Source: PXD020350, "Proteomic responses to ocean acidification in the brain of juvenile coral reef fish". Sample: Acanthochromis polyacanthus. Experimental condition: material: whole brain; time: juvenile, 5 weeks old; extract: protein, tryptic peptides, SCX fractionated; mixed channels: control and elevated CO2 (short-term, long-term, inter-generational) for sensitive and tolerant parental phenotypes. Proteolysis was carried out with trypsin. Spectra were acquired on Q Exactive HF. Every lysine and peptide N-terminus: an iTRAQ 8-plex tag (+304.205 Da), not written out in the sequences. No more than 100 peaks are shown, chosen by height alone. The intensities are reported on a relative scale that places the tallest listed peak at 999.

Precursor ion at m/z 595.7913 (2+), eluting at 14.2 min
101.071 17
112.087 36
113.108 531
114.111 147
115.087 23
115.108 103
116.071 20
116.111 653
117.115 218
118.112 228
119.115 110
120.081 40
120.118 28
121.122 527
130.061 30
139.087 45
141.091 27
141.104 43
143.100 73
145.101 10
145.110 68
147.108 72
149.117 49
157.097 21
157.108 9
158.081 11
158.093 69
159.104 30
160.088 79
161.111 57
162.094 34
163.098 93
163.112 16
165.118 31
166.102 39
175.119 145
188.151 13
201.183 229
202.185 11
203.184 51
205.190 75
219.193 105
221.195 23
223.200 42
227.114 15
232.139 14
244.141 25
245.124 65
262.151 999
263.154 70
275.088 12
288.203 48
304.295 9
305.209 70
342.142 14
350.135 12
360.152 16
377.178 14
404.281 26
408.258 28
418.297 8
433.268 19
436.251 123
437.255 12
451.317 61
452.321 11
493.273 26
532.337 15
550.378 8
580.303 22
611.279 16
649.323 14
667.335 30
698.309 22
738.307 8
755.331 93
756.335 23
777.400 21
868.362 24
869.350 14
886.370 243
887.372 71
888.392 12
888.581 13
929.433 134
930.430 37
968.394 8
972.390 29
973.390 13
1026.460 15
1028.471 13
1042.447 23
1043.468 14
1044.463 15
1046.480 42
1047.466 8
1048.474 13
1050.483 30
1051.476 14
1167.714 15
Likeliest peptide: MGSSFDSR (confidence 99%)
PTMs: only the fixed ones
Calculated monoisotopic mass: 1189.5704 Da
Precursor error: -2.0 ppm
Cleavages seen: 7 of 7
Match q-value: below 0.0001
Source protein: Heterogeneous nuclear ribonucleoprotein M (A0A3Q1FUW1)
Location: 479-486
Peak labels: 112.087 (Imm-R-17), 113.108 (tag reporter), 114.111 (tag reporter), 115.108 (tag reporter), 116.111 (tag reporter), 117.115 (tag reporter), 118.112 (tag reporter), 119.115 (tag reporter), 120.118 (tag reporter), 121.122 (tag reporter), 157.108 (y1-18), 158.093 (y1-17), 175.119 (y1), 244.141 (y2-18), 245.124 (y2-17), 262.151 (y2), 263.154 (y2 13C), 305.209 (whole tag), 350.135 (SFD internal), 360.152 (y3-17), 377.178 (y3), 408.258 (a1), 436.251 (b1), 437.255 (b1 13C), 493.273 (b2), 580.303 (b3), 611.279 (y5), 649.323 (b4-18), 667.335 (b4), 698.309 (y6), 738.307 (y7-17), 755.331 (y7), 756.335 (y7 13C), 929.433 (b6), 930.430 (b6 13C)